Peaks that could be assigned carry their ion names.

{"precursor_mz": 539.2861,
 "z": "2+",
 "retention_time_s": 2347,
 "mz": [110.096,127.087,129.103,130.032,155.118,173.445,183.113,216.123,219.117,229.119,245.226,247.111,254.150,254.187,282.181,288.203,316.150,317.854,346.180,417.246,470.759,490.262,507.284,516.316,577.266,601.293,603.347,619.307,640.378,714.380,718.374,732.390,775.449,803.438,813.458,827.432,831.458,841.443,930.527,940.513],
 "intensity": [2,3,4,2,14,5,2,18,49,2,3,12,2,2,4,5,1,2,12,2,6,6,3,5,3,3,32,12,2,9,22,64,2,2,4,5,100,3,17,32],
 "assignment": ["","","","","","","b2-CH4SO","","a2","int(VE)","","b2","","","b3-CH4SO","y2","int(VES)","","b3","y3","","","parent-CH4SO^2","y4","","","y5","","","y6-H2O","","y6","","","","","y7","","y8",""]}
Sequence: M(+15.99)VVESVERI
Estimated confidence: confident
Competing matches: none found
Calculated mass: 1076.5536 Da | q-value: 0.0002 | Neutral mass: 1076.558 Da

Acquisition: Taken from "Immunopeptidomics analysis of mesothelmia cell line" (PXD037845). Sample origin: Homo sapiens. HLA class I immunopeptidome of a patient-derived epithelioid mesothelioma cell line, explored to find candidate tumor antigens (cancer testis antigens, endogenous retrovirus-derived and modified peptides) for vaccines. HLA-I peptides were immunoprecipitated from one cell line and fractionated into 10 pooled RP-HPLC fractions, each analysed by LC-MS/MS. No protease digestion was performed before the peptides were measured. The mass spectrometer used for acquisition was Orbitrap Fusion.